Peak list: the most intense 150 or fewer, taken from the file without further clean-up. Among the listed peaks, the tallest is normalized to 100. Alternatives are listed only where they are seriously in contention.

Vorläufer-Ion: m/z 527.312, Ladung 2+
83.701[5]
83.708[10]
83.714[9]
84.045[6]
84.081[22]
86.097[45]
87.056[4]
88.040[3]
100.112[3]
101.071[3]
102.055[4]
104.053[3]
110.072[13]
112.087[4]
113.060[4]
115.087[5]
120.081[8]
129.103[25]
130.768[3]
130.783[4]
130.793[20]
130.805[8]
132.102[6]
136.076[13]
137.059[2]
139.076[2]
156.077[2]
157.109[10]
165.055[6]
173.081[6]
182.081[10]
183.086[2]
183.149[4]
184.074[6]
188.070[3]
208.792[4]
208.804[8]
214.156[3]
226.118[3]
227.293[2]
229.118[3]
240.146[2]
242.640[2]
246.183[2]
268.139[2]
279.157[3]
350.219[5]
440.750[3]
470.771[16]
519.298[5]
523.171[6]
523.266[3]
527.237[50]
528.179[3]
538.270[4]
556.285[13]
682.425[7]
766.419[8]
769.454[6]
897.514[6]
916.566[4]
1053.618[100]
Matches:
1. RQSPSPLRL (confident)
Explained intensity: 38%
Backbone bonds with an ion: 6 of 8
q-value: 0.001
From protein: PDZ and LIM domain protein 2 (PDLIM2, Q96JY6)
Location: 70-78
Marked peaks: 84.045 (immonium Q-NH3), 86.097 (immonium L/I), 101.071 (immonium Q), 112.087 (immonium R-NH3), 132.102 (y1+), 268.139 (b2-NH3+), 440.750 (y8-NH3++), 538.270 (b5-H2O+), 556.285 (b5+), 682.425 (y6+), 766.419 (b7+), 769.454 (y7+), 897.514 (y8+), 1053.618 (precursor+)

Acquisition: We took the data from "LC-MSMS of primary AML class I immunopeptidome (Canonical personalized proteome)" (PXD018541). Sample source (organism): Homo sapiens. Sample conditions: material: leukemic blasts; clinical group: acute myeloid leukemia; extract: MHC class I peptides. No protease was used to prepare these peptides. Instrument | Q Exactive HF.